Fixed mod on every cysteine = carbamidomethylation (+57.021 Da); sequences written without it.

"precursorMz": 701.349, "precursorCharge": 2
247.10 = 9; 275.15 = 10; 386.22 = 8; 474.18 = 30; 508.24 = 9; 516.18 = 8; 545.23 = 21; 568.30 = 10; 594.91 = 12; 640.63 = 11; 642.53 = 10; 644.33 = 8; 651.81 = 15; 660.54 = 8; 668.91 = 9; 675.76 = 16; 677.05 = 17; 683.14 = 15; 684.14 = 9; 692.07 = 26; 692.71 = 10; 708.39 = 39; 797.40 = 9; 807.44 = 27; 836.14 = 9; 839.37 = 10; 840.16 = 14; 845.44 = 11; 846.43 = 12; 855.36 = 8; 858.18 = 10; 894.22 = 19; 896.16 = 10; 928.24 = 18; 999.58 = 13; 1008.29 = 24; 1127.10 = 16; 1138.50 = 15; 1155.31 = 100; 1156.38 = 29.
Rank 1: VM[Oxidation]FNSVYAAQQK (prob. 0.99)
PTMs: oxidation on M2; Calculated mass: 1400.6758 Da; Intensity explained: 63%; Bonds covered: 9 of 11; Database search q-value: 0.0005; From protein: Phospho-2-dehydro-3-deoxyheptonate aldolase (C8U37_11281, A0A2T5IJ43); Residues: 190-201; Species: Trichococcus patagoniensis; Stretches of unproven order: A9-Q10, Q11-K12
Assigned peaks: 275.15 y2, 474.18 y4, 545.23 y5, 708.39 y6, 807.44 y7, 894.22 y8, 1008.29 y9, 1155.31 y10, 651.81 y11^2, 247.10 b2, 508.24 b4, 594.91 b5, 928.24 b8, 677.05 b6-NH3, 840.16 b7-NH3, 692.07 parent-H2O^2, 1156.38 y10 isotope

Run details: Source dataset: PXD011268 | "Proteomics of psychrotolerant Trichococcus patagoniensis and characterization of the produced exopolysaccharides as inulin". The sample was sourced from Trichococcus patagoniensis. Recorded for this sample: strain: DSM 18806T; material: cells; treatment: growth at 30 °C; extract: French press lysate, in-gel tryptic digest; fraction: gel slice b. Digested with trypsin. Acquisition: CID on LTQ Orbitrap. MS2 resolution: low (0.5 m/z tolerance).